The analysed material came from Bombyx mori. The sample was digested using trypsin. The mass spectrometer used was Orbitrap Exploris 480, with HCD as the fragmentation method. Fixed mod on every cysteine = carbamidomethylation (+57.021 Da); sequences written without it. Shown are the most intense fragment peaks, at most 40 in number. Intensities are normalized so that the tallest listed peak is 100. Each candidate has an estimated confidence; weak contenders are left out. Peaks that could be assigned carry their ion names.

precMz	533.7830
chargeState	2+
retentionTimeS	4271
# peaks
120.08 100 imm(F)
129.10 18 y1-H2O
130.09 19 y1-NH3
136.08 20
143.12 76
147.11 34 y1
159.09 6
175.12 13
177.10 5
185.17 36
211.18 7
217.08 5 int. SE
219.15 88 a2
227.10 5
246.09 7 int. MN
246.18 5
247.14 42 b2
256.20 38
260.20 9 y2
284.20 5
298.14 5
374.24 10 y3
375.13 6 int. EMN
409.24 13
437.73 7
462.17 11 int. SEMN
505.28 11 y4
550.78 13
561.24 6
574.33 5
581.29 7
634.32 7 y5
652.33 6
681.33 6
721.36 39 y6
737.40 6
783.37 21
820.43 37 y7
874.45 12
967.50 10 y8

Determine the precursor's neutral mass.
Taking the proton mass 1.00728 off the m/z and then multiplying by 2 gives 1065.551 Da.

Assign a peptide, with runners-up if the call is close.
VFVSEMNIK (99%)